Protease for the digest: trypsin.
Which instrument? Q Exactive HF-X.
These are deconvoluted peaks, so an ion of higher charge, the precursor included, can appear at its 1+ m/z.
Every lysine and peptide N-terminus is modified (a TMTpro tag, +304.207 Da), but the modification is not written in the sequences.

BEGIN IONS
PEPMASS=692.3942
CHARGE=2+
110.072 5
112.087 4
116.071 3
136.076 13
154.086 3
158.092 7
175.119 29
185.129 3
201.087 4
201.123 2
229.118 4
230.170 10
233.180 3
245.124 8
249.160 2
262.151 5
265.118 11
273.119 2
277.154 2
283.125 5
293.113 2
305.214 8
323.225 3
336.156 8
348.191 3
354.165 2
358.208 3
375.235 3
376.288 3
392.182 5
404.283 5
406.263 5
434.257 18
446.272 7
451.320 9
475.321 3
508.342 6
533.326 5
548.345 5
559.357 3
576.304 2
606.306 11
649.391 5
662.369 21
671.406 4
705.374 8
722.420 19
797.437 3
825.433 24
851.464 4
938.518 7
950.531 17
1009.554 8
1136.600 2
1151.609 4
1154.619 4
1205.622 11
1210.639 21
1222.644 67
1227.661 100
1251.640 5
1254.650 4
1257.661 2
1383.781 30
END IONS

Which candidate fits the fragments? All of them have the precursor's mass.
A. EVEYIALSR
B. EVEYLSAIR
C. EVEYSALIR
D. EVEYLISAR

A, peptide EVEYIALSR.

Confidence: very high, 99%
Explained peaks: {"112.087": "immonium R-NH3", "136.076": "immonium Y", "158.092": "y1-NH3", "175.119": "y1", "245.124": "y2-NH3", "262.151": "y2", "305.214": "whole tag", "348.191": "int(YIA)", "358.208": "y3-NH3", "375.235": "y3", "392.182": "int(VEY)", "406.263": "a1", "434.257": "b1", "446.272": "y4", "533.326": "b2", "559.357": "y5", "662.369": "b3", "722.420": "y6", "797.437": "a4", "825.433": "b4", "851.464": "y7", "938.518": "b5", "950.531": "y8", "1009.554": "b6", "1383.781": "p"}